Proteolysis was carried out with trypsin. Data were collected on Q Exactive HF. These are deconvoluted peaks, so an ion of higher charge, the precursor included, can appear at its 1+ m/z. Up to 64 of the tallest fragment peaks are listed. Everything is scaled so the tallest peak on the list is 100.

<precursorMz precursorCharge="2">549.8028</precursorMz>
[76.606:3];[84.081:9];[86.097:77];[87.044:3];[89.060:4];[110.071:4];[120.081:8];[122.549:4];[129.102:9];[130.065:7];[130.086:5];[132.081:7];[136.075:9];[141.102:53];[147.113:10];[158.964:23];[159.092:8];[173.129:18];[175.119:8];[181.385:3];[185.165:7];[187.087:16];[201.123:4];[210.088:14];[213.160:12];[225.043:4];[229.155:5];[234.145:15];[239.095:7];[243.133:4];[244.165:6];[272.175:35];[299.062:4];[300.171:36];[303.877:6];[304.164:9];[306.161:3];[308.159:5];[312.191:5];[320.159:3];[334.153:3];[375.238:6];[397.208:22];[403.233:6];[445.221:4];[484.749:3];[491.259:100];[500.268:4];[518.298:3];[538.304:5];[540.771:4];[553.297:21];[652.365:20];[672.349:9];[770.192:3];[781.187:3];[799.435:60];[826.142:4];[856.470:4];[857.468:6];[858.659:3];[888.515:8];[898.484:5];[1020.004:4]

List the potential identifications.
LWFVGVYSK (confidence 99%)

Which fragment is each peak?
  84.081 immonium K-NH3
  86.097 immonium L/I
  120.081 immonium F
  129.102 y1-H2O
  130.086 y1-NH3
  136.075 immonium Y
  147.113 y1
  159.092 immonium W
  234.145 y2
  272.175 a2
  300.171 b2
  304.164 FVG internal
  306.161 WF-CO internal
  320.159 GVY internal
  334.153 WF internal
  397.208 y3
  403.233 FVGV internal
  484.749 y8-NH3^2+
  553.297 y5
  652.365 y6
  799.435 y7